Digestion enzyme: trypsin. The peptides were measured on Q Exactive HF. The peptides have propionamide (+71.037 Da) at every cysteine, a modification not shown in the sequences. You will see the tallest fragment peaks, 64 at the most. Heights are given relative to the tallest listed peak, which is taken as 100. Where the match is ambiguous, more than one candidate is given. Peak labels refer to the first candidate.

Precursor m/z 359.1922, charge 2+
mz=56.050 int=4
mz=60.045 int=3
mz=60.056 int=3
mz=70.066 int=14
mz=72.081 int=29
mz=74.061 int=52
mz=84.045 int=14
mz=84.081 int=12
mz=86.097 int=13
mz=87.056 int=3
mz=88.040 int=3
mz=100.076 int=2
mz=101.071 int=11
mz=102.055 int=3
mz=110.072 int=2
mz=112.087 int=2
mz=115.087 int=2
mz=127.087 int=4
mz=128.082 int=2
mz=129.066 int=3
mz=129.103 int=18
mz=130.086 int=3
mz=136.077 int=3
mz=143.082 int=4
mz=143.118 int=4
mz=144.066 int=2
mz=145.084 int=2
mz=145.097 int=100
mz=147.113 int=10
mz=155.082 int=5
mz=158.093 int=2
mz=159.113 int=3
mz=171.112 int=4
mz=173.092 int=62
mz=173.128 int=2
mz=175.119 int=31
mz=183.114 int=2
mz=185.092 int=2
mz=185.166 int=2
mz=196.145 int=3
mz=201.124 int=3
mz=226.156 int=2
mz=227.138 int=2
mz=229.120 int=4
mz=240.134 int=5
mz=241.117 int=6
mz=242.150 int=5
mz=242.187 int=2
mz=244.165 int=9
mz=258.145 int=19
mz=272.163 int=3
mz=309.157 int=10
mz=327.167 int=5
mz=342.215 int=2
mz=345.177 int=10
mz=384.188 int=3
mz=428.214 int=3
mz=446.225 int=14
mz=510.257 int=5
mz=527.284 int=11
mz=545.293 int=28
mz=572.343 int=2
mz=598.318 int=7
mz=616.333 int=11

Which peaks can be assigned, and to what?
- 147.113: y_1
- 244.165: y_2
- 545.293: y_5
- 616.333: y_6
- 173.092: b_2
- 129.103: y_1-H2O
- 130.086: y_1-NH3
- 226.156: y_2-H2O
- 227.138: y_2-NH3
- 527.284: y_5-H2O
- 598.318: y_6-H2O
- 155.082: b_2-H2O
- 74.061: a_1
- 145.097: a_2
- 70.066: immonium P
- 84.045: immonium E-H2O
- 84.081: immonium K-NH3
- 102.055: immonium E

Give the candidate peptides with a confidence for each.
{"TAETAPK": "90%"}

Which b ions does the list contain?
b2.

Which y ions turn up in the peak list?
y1, y2, y5 and y6.

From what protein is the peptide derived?
GRAM domain containing 1C (GRAMD1C, G3MZV7), residues 331 to 337.

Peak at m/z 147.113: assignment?
The peak at m/z 147.113 comes from y_1, that is, the last residue (K), charge 1+.